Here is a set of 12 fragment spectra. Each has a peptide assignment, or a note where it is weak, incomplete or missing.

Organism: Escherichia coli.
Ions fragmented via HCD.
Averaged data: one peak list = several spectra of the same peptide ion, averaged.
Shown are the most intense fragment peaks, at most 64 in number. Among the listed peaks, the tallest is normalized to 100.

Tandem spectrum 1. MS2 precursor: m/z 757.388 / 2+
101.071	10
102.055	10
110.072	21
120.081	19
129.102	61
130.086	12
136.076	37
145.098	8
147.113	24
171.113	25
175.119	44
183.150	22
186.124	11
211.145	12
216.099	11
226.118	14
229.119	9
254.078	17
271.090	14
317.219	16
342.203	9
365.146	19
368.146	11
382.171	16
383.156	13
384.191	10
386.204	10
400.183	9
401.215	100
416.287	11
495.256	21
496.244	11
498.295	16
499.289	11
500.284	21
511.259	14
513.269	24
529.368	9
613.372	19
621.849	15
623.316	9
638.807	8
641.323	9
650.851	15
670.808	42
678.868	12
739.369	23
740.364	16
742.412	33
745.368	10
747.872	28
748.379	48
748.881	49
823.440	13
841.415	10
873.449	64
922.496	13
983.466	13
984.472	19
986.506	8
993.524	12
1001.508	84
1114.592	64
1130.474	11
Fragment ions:
m/z 175.119: y1+ +R
m/z 401.215: y3+ +PE
m/z 500.284: y4+ +V
m/z 613.372: y5+ +L
m/z 742.412: y6+ +E
m/z 873.449: y7+ +M
m/z 1001.508: y8+ +Q
m/z 1114.592: y9+ +L
m/z 621.849: y10++ +K
m/z 678.868: y11++ +N
m/z 400.183: b3+ +[+42.0106]-DNK
m/z 513.269: b4+ +L
m/z 641.323: b5+ +Q
m/z 384.191: y3-NH3+
m/z 984.472: y8-NH3+
m/z 254.078: b2-H2O+
m/z 382.171: b3-H2O+
m/z 383.156: b3-NH3+
m/z 495.256: b4-H2O+
m/z 496.244: b4-NH3+
m/z 623.316: b5-H2O+
m/z 748.379: precursor-H2O++
m/z 748.881: precursor-NH3++
m/z 342.203: ELV internal
m/z 101.071: imm. Q
m/z 102.055: imm. E
Hits:
1. [+42.0106]-DNKLQMELVPER: 99%
Formula: C64H108N18O22S; Calculated monoisotopic mass: 1512.7606 Da; Backbone bonds with an ion: 10 of 11; Protein match: DNA-directed RNA polymerase subunit beta (rpoB, P0A8V2); Protein positions: 234-245

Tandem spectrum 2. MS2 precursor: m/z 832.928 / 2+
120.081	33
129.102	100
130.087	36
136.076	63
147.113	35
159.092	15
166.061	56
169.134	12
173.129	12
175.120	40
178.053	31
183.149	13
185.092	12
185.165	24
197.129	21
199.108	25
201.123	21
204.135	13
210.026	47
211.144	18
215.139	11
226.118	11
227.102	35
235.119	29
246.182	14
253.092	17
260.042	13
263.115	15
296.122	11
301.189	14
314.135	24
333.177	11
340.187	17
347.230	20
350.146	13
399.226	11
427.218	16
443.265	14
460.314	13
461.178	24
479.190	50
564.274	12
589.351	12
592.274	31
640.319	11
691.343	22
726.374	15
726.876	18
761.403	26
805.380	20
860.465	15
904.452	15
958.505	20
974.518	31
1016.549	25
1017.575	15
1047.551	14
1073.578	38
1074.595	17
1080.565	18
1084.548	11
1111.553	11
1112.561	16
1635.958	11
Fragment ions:
m/z 147.113: y1+ +K
m/z 246.182: y2+ +V
m/z 347.230: y3+ +T
m/z 460.314: y4+ +I
m/z 589.351: y5+ +E
m/z 761.403: y7+ +GD
m/z 860.465: y8+ +V
m/z 974.518: y9+ +N
m/z 1073.578: y10+ +V
m/z 166.061: b1+ +[+27.9949]-H
m/z 263.115: b2+ +P
m/z 350.146: b3+ +S
m/z 479.190: b4+ +E
m/z 592.274: b5+ +I
m/z 691.343: b6+ +V
m/z 805.380: b7+ +N
m/z 904.452: b8+ +V
m/z 129.102: y1-H2O+
m/z 130.087: y1-NH3+
m/z 461.178: b4-H2O+
m/z 235.119: a2+
m/z 564.274: a5+
m/z 296.122: PSE-H2O internal
m/z 314.135: PSE internal
m/z 427.218: PSEI internal
m/z 1074.595: y10+ 13C
Hits:
1. [+27.9949]-HPSEIVNVGDEITVK: 95%
Formula: C72H117N19O26; Calculated monoisotopic mass: 1663.8417 Da; Backbone bonds with an ion: 13 of 14; Protein match: Small ribosomal subunit protein bS1 (rpsA, P0AG67); Protein positions: 230-244

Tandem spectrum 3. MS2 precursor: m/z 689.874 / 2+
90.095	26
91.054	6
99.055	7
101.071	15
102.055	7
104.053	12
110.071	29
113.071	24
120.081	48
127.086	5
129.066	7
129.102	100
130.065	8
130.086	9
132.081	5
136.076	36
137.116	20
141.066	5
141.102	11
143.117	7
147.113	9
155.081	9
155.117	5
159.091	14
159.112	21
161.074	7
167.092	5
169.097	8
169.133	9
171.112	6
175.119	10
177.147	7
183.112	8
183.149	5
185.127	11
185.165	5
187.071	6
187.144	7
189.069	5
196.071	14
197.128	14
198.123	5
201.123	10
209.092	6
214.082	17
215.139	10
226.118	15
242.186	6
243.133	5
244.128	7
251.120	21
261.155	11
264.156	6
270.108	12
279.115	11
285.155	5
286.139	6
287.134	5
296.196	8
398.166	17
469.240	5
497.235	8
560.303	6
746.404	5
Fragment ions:
m/z 147.113: y1+ +K
m/z 261.155: y2+ +N
m/z 560.303: y5+ +ADL
m/z 746.404: y7+ +SV
m/z 129.102: y1-H2O+
m/z 130.086: y1-NH3+
m/z 244.128: y2-NH3+
m/z 101.071: imm. Q
Hits:
1. K[+8.0142]PGDQVSVADLNK: 90%
Formula: C52[13C]6H99N15[15N]2O21; Calculated monoisotopic mass: 1377.7343 Da; Backbone bonds with an ion: 4 of 12; Protein match: D-alanyl-D-alanine carboxypeptidase DacC (dacC, P08506); Protein positions: 114-126

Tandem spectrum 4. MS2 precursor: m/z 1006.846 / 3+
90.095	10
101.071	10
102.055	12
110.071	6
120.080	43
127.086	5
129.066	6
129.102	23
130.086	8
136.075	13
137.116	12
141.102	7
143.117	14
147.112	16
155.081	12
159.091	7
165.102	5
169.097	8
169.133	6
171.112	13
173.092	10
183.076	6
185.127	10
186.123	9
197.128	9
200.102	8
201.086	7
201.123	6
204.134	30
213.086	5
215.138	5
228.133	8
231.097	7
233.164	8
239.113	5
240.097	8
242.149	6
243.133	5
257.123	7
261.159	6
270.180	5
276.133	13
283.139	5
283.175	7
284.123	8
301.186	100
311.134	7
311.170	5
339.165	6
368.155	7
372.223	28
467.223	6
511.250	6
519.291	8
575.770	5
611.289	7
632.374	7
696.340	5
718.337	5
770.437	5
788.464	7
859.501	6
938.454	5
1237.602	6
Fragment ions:
m/z 147.112: y1+ +K
m/z 204.134: y2+ +G
m/z 301.186: y3+ +P
m/z 372.223: y4+ +A
m/z 519.291: y5+ +F
m/z 632.374: y6+ +L
m/z 788.464: y8+ +GV
m/z 859.501: y9+ +A
m/z 171.112: b2+ +AV
m/z 242.149: b3+ +A
m/z 129.102: y1-H2O+
m/z 130.086: y1-NH3+
m/z 186.123: y2-H2O+
m/z 283.175: y3-H2O+
m/z 143.117: a2+
m/z 127.086: PG-CO internal
m/z 129.066: GA internal
m/z 141.102: AP-CO internal
m/z 155.081: PG internal
m/z 169.097: AP internal
m/z 173.092: AT internal
m/z 183.076: AE-H2O internal
m/z 197.128: TI-H2O internal
m/z 200.102: QA internal
m/z 201.086: AE internal
m/z 213.086: TE-H2O internal
m/z 215.138: TI internal
m/z 228.133: AGV internal
m/z 231.097: TE internal
m/z 233.164: LF-CO internal
m/z 243.133: IE internal
m/z 257.123: QQ internal
m/z 261.159: LF internal
m/z 270.180: GVL internal
m/z 276.133: FQ internal
m/z 101.071: imm. Q
m/z 102.055: imm. E
m/z 120.080: imm. F
Hits:
1. AVAEGANM[+57.0215]PTTIEATELFQQAGVLFAPGK: 50%
2. AVAE[+57.0215]GANMPTTIEATELFQQAGVLFAPGK: 20%
3. AVAEGANMPTTIEATE[+57.0215]LFQQAGVLFAPGK: 10%
4. AVAEGANMPTTIE[+57.0215]ATELFQQAGVLFAPGK: 10%
Same sequence; the site is what is uncertain.
Protein match: NADP-specific glutamate dehydrogenase (gdhA, P00370); Protein positions: 342-370

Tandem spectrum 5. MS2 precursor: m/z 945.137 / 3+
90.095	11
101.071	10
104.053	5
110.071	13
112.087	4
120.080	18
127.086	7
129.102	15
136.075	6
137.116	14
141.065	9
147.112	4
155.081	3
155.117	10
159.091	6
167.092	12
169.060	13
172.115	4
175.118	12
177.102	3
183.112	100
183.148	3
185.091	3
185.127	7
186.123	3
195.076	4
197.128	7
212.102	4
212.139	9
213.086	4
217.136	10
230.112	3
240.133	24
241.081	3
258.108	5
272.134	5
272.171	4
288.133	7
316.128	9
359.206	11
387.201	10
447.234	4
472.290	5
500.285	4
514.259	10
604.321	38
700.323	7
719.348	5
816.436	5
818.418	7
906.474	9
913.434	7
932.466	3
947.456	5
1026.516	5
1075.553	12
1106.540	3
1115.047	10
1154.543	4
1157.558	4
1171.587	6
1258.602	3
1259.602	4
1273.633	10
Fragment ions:
m/z 175.118: y1+ +R
m/z 604.321: y5+
m/z 818.418: y7+ +VD
m/z 947.456: y8+ +E
m/z 1075.553: y9+ +K
m/z 906.474: y16++
m/z 1115.047: y21++
m/z 1171.587: y22++ +I
m/z 1273.633: y24++ +GF
m/z 288.133: b2+ +VM[+57.0215]
m/z 719.348: b7+
m/z 272.134: y2-NH3+
m/z 1259.602: y11-H2O+
m/z 1106.540: b21-H2O++
m/z 104.053: imm. M
m/z 112.087: imm. R-NH3
m/z 120.080: imm. F
Hits:
1. VM[+57.0215]GFIGGTSDRPAPISDKEVDAIMNR: 85%
Formula: C120H197N35O40S2; Calculated monoisotopic mass: 2832.3898 Da; Backbone bonds with an ion: 10 of 25; Protein match: Transcription termination/antitermination protein NusG (nusG, P0AFG0); Protein positions: 89-114

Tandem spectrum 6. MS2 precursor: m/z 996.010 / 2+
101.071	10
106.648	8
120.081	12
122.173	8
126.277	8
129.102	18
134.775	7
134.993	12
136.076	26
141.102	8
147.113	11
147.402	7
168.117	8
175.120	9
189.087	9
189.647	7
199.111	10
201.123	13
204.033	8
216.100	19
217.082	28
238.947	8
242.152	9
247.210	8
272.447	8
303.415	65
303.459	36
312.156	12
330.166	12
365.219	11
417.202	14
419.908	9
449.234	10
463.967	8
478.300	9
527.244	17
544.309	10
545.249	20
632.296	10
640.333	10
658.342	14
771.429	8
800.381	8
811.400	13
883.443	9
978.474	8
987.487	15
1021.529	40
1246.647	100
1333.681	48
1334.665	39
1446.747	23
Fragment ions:
m/z 147.113: y1+ +K
m/z 365.219: y3+ +FA
m/z 478.300: y4+ +I
m/z 811.400: y6+ +W[+31.9898]D
m/z 1021.529: y8+ +PL
m/z 1246.647: y10+ +PQ
m/z 1333.681: y11+ +S
m/z 1446.747: y12+ +L
m/z 217.082: b2+ +SE
m/z 330.166: b3+ +L
m/z 417.202: b4+ +S
m/z 545.249: b5+ +Q
m/z 658.342: b6+ +L
m/z 129.102: y1-H2O+
m/z 201.123: y2-NH3+
m/z 312.156: b3-H2O+
m/z 527.244: b5-H2O+
m/z 640.333: b6-H2O+
m/z 189.087: a2+
m/z 987.487: precursor-NH3++
m/z 216.100: SQ internal
m/z 242.152: QL internal
m/z 101.071: imm. Q
m/z 120.081: imm. F
m/z 1334.665: y11+ 13C
Hits:
1. SELSQLSPQPLW[+31.9898]DIFAK: 99%
Formula: C91H139N21O29; Calculated monoisotopic mass: 1990.0048 Da; Backbone bonds with an ion: 11 of 16; Protein match: Cytosol non-specific dipeptidase (pepD, P15288); Protein positions: 2-18

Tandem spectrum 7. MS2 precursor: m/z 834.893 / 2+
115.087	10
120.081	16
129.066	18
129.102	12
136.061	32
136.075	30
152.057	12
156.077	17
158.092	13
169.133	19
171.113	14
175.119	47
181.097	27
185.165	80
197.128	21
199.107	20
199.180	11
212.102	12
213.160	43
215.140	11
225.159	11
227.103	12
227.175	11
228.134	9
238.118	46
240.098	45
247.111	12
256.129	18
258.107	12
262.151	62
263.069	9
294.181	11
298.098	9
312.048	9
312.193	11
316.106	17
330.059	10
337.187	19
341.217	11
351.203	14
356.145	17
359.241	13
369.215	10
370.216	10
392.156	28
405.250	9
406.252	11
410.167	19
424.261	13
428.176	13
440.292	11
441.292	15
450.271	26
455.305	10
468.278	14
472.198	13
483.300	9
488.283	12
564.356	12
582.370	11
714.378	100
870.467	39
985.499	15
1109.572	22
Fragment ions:
m/z 175.119: y1+ +R
m/z 359.241: y3+ +LA
m/z 488.283: y4+ +E
m/z 714.378: y6+ +PE
m/z 870.467: y8+ +GV
m/z 985.499: y9+ +D
m/z 213.160: b2+ +VL
m/z 158.092: y1-NH3+
m/z 185.165: a2+
m/z 356.145: PEE internal
m/z 136.075: imm. Y
Hits:
1. VLYE[+31.9898]M[+15.9949]DGVPEELAR: 99%
Formula: C71H113N17O27S; Calculated monoisotopic mass: 1667.7713 Da; Backbone bonds with an ion: 7 of 13; Protein match: Large ribosomal subunit protein uL16 (rplP, P0ADY7); Protein positions: 101-114

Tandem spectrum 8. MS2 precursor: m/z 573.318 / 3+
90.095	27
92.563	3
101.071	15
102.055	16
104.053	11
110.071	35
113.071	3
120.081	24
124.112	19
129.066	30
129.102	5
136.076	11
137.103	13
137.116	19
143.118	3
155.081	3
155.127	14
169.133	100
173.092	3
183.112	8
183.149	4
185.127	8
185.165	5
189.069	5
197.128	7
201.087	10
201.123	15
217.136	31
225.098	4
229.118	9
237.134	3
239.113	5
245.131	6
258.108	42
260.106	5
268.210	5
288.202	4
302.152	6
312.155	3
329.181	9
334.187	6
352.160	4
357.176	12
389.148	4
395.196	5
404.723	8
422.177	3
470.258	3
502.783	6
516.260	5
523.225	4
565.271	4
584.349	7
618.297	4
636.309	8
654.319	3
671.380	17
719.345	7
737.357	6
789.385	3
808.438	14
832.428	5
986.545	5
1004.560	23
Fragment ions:
m/z 155.127: y1+ +K[+8.0142]
m/z 268.210: y2+ +L
m/z 584.349: y6+
m/z 671.380: y7+ +S
m/z 808.438: y8+ +H
m/z 404.723: y8++
m/z 1004.560: y10+ +PV
m/z 502.783: y10++
m/z 245.131: b2+ +LM
m/z 302.152: b3+ +G
m/z 137.116: y1-H2O+
m/z 986.545: y10-H2O+
m/z 217.136: a2+
m/z 258.108: GAE internal
m/z 260.106: MGA internal
m/z 334.187: PVH internal
m/z 357.176: GAEV internal
m/z 389.148: MGAE internal
m/z 565.271: PVHSGS internal
m/z 102.055: imm. E
m/z 104.053: imm. M
m/z 110.071: imm. H
Hits:
1. LMGAEVIPVHSGSATLK[+8.0142]: 99%
Formula: C69[13C]6H128N18[15N]2O23S; Calculated monoisotopic mass: 1716.9324 Da; Backbone bonds with an ion: 8 of 16; Protein match: Tryptophan synthase beta chain (trpB, P0A879); Protein positions: 151-167

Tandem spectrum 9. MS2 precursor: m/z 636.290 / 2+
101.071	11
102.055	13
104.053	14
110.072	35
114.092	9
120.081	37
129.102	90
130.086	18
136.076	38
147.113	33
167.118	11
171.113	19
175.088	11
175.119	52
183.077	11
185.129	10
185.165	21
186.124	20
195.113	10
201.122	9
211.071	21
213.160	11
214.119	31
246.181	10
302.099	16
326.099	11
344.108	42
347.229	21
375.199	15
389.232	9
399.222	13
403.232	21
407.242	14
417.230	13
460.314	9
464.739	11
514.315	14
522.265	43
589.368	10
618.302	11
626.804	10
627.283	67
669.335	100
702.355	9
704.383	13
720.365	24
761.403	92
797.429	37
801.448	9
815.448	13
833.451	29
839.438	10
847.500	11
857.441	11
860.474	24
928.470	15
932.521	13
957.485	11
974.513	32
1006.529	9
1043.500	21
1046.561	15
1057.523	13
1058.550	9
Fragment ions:
m/z 175.119: y1+ +R
m/z 375.199: y3+ +AE
m/z 522.265: y4+ +F
m/z 669.335: y5+ +F
m/z 797.429: y6+ +K
m/z 399.222: y6++
m/z 928.470: y7+ +M
m/z 464.739: y7++
m/z 1043.500: y8+ +D
m/z 344.108: b3+ +[+42.0106]-ADD
m/z 211.071: b2-H2O+
m/z 326.099: b3-H2O+
m/z 627.283: precursor-H2O++
m/z 102.055: imm. E
m/z 104.053: imm. M
m/z 120.081: imm. F
Hits:
1. [+42.0106]-ADDMKFFAER: 99%
Formula: C56H82N14O18S; Calculated monoisotopic mass: 1270.5652 Da; Backbone bonds with an ion: 7 of 9; Protein match: Asparagine--tRNA ligase (asnS, P0A8M0); Protein positions: 282-291

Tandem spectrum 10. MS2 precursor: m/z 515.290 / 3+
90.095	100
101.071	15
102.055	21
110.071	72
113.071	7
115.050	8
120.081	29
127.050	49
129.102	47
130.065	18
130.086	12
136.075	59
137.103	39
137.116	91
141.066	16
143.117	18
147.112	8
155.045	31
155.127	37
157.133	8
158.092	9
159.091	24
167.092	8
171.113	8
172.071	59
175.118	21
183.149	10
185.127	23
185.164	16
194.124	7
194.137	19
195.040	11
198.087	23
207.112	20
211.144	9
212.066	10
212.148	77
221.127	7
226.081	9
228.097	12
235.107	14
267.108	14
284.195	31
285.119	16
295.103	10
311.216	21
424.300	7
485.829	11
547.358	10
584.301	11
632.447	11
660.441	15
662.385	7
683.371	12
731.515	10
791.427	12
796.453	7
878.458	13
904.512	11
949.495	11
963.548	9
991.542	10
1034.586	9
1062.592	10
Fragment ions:
m/z 155.127: y1+ +K[+8.0142]
m/z 212.148: y2+ +G
m/z 311.216: y3+ +V
m/z 424.300: y4+ +L
m/z 485.829: y9++
m/z 172.071: b2+ +GN
m/z 137.116: y1-H2O+
m/z 194.137: y2-H2O+
m/z 155.045: b2-NH3+
m/z 226.081: b3-NH3+
m/z 102.055: imm. E
Hits:
1. GNASEDAR[+10.0083]PIVLVGK[+8.0142]: 90%
Formula: C53[13C]12H112N14[15N]6O22; Calculated monoisotopic mass: 1542.8485 Da; Backbone bonds with an ion: 6 of 14; Protein match: Cytosol aminopeptidase (pepA, P68767); Protein positions: 256-270

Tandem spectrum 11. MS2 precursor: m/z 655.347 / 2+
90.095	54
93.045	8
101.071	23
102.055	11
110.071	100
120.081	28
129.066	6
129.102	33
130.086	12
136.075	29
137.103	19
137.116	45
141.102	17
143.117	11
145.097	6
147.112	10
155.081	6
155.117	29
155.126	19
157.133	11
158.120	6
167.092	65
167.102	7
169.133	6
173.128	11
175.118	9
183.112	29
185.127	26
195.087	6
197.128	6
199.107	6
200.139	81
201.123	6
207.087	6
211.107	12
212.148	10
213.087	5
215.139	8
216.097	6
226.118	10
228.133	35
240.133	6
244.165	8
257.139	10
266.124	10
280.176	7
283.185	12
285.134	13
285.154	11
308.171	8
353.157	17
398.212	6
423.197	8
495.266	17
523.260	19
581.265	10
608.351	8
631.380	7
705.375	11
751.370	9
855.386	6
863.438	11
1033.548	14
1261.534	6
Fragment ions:
m/z 147.112: y1+ +K
m/z 228.133: b2+ +NI
m/z 285.154: b3+ +G
m/z 129.102: y1-H2O+
m/z 130.086: y1-NH3+
m/z 211.107: b2-NH3+
m/z 200.139: a2+
m/z 353.157: SAH[+57.0215] internal
m/z 110.071: imm. H
Hits:
1. NIGISAH[+57.0215]ID[+57.0215]AGK: 90%
Formula: C55H92N18O19; Calculated monoisotopic mass: 1308.6786 Da; Backbone bonds with an ion: 3 of 11; Protein match: Elongation factor G (fusA, P0A6M8); Protein positions: 12-23

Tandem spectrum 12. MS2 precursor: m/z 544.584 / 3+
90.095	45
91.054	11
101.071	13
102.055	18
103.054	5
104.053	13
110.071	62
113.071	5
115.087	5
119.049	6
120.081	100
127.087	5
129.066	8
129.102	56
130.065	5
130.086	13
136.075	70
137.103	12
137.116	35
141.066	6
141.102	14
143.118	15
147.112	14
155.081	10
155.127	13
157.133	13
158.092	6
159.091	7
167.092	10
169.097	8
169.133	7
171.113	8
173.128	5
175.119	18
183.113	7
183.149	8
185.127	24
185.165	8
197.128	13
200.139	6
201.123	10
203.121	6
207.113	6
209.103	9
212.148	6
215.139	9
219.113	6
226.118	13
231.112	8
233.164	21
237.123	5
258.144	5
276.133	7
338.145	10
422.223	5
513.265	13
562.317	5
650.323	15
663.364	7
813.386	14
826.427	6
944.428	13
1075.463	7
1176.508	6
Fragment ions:
m/z 185.127: y1+ +R[+10.0083]
m/z 513.265: y4+ +AQE
m/z 650.323: y5+ +H
m/z 813.386: y6+ +Y
m/z 944.428: y7+ +M
m/z 1075.463: y8+ +M
m/z 1176.508: y9+ +T
m/z 197.128: b2+ +VP
m/z 169.133: a2+
m/z 226.118: PAG internal
m/z 101.071: imm. Q
m/z 102.055: imm. E
m/z 104.053: imm. M
m/z 110.071: imm. H
m/z 136.075: imm. Y
Hits:
1. VPAGMTMMYHAQER[+10.0083]: 99%
Formula: C62[13C]6H108N16[15N]4O20S3; Calculated monoisotopic mass: 1630.7294 Da; Backbone bonds with an ion: 8 of 13; Protein match: Respiratory nitrate reductase 1 alpha chain (narG, P09152); Protein positions: 1155-1168